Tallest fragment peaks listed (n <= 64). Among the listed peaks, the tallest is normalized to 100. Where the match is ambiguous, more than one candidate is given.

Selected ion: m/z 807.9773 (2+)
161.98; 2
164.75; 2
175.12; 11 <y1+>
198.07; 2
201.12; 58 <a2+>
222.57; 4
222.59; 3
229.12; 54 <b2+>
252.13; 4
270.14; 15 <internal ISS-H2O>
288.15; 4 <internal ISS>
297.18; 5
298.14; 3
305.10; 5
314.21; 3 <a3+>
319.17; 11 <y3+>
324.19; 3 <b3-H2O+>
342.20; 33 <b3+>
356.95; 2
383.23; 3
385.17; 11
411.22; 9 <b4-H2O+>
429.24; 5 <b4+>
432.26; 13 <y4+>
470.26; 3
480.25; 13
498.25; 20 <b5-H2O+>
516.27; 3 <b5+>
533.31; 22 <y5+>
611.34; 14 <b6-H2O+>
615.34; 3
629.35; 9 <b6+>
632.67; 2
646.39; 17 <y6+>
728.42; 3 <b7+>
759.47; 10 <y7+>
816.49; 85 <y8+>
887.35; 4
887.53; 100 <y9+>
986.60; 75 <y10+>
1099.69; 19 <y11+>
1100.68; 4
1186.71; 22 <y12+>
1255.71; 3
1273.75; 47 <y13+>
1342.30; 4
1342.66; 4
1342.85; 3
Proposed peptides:
1. DLISSLVAGLLTIGSR	99%
Monoisotopic mass: 1613.9352 Da
Protein: ATP citrate synthase (acl1, A0A8S8ZNB4)
Species: Sordaria macrospora

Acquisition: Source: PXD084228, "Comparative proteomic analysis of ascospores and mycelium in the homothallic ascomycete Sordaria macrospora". The sample was sourced from Sordaria macrospora. Digestion enzyme: trypsin. The measurements used Q Exactive HF as the mass spectrometer and HCD for fragmentation.